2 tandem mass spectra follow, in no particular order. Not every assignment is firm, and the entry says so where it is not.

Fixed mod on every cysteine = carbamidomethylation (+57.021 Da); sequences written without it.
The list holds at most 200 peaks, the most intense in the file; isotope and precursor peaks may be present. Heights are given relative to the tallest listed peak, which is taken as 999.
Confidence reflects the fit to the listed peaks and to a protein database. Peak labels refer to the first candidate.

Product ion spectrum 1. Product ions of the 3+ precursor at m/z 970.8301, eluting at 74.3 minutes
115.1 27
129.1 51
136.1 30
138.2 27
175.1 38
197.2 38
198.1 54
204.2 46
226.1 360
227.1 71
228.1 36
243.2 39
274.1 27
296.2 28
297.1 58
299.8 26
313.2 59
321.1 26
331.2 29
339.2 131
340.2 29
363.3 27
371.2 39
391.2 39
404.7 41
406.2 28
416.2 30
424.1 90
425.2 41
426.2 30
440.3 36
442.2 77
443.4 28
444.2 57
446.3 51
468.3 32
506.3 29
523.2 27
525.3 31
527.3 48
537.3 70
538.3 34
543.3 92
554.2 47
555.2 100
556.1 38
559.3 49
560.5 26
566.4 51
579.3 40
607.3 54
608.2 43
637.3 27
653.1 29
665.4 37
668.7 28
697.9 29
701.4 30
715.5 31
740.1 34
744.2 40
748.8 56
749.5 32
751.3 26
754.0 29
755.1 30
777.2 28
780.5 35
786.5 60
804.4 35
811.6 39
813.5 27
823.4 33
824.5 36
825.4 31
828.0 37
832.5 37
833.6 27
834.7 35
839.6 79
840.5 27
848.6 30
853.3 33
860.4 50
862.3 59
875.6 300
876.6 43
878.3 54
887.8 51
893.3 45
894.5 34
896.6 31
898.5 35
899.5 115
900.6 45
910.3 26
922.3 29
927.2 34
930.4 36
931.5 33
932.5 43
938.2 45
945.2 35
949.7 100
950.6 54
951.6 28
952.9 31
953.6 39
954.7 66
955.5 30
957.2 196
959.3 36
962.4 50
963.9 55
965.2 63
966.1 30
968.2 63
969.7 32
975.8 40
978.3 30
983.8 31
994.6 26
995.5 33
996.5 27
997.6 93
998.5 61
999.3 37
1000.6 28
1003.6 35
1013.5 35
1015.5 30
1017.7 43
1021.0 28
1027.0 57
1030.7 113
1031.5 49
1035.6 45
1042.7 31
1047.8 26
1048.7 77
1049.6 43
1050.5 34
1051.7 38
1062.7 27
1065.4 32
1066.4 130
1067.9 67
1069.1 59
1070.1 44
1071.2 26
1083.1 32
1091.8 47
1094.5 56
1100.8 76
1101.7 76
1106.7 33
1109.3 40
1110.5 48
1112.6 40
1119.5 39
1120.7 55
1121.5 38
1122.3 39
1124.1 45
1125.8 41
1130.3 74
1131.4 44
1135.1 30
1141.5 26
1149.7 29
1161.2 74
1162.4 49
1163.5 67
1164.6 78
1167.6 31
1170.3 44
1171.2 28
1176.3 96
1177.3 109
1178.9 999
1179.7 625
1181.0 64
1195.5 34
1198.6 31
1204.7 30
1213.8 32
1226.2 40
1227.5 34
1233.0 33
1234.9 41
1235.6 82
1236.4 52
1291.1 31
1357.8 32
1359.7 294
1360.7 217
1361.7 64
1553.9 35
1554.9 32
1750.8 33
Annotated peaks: 136.1 -> Imm-Y | 175.1 -> y1 | 198.1 -> b2-H2O | 313.2 -> b3 | 424.1 -> b4-H2O | 442.2 -> b4 | 537.3 -> b5-H2O | 543.3 -> y5 | 555.2 -> b5 | 556.1 -> b5 13C | 875.6 -> y17++ | 899.5 -> y25+++ | 949.7 -> y9 | 950.6 -> y9 13C | 957.2 -> y18++ | 1030.7 -> y19++ | 1066.4 -> y20++ | 1163.5 -> y11 | 1176.3 -> b22-NH3++ | 1178.9 -> y22++ | 1235.6 -> y23++ | 1357.8 -> b12 | 1359.7 -> y13 | 1360.7 -> y13 13C | 1553.9 -> y15 | 1554.9 -> y15 13C
Interpretation: QSPQ[Deamidated]LPQAFYPVGHPVDVSFGDLLAAR
Estimated probability: 65%
Other possibilities: Q[Deamidated]SPQLPQAFYPVGHPVDVSFGDLLAAR 30%
Protein: Peptidyl-glycine alpha-amidating monooxygenase (PAM, P19021)
Observed mass: 2909.468 Da

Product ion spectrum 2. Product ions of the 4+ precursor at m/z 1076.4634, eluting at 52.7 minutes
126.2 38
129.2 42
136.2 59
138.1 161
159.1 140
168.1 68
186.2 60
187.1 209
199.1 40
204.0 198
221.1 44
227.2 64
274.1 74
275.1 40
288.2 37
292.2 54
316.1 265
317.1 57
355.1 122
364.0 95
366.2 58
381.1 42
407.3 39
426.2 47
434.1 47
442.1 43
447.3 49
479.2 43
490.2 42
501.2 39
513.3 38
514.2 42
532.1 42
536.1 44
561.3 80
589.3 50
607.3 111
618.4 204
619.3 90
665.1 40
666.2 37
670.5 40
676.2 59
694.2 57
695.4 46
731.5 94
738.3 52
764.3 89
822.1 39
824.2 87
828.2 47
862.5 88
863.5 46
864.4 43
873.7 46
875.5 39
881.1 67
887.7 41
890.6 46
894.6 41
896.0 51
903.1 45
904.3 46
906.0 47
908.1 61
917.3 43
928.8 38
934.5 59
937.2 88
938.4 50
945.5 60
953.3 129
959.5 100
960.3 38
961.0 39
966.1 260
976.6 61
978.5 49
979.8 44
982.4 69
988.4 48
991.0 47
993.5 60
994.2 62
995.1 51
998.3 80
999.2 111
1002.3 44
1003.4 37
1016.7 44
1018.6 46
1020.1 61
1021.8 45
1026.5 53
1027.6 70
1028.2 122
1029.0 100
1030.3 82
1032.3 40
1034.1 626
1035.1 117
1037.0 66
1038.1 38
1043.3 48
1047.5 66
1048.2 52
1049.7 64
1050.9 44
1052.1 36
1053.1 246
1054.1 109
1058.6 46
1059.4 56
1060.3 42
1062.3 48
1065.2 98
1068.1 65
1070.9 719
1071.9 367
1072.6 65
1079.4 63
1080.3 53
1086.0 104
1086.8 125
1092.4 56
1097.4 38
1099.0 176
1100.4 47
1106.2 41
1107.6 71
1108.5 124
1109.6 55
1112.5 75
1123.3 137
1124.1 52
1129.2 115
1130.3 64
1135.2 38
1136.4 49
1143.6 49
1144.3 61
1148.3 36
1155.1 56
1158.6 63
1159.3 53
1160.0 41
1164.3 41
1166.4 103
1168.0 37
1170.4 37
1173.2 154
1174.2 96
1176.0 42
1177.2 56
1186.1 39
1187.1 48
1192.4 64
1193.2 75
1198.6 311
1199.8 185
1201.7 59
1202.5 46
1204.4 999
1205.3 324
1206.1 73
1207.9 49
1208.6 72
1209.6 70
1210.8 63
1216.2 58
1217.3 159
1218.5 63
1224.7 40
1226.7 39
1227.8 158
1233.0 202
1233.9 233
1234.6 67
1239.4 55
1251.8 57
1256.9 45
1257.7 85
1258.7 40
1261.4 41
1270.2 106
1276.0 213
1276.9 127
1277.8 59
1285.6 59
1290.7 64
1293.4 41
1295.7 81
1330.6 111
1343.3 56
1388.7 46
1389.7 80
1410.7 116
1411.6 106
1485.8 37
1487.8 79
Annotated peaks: 136.2 -> Imm-Y | 159.1 -> a2 | 187.1 -> b2 | 316.1 -> b3 | 447.3 -> y5 | 479.2 -> b4 | 561.3 -> y7 | 607.3 -> b6 | 618.4 -> y8 | 619.3 -> y8 13C | 731.5 -> y9 | 824.2 -> y17++ | 862.5 -> y10 | 863.5 -> y10 13C | 976.6 -> y11 | 1053.1 -> y32+++ | 1086.0 -> y33+++ | 1107.6 -> y12 | 1108.5 -> y23++ | 1173.2 -> y24++ | 1198.6 -> b24-H2O++ | 1208.6 -> y13 | 1218.5 -> b12 | 1233.0 -> y37+++ | 1295.7 -> y14 | 1410.7 -> y15 | 1411.6 -> y15 13C
Interpretation: DAEYGASPEQVADNGDDHSEGGLVENHVDSTMNMLGGGGSAGR
Estimated probability: 90%
Molecular formula: C172H264N54O72S2
Observed mass: 4301.824 Da

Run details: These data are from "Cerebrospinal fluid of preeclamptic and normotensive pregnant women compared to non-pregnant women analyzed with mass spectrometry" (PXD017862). Organism(s): Homo sapiens. Conditions of this sample: material: cerebrospinal fluid; clinical group: preeclampsia. Enzyme used for proteolysis: trypsin. The mass spectrometer was Orbitrap Fusion Lumos. Fragment masses are of low resolution, good to about 0.5 m/z.